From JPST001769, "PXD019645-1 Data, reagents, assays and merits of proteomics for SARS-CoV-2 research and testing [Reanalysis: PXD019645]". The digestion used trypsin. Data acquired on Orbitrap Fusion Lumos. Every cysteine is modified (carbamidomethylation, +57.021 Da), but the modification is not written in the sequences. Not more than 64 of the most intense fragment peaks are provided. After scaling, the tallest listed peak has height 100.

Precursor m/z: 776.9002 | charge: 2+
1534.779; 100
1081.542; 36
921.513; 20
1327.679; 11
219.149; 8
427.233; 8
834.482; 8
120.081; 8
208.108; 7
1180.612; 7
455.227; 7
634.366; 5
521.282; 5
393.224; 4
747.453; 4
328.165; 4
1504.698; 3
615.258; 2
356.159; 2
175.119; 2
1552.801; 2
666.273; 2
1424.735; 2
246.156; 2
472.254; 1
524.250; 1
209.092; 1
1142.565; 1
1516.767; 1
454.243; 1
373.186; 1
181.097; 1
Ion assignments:
mz,ion
175.119,y1
246.156,y2
393.224,y3
521.282,y4
634.366,y5
747.453,y6
834.482,y7
921.513,y8
1081.542,y9
1180.612,y10
1327.679,y11
1424.735,y12
373.186,b3
472.254,b4
208.108,b2-H2O
209.092,b2-NH3
356.159,b3-NH3
454.243,b4-H2O
455.227,b4-NH3
615.258,b5-NH3
1142.565,b10-H2O
1552.801,p
120.081,F immonium
Top candidate: QPFVCSSLLQFAR
Certainty: 0.99
Competing matches: none
Mods: only the fixed ones; Monoisotopic mass: 1551.7868 Da; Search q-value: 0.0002; Observed mass: 1551.786 Da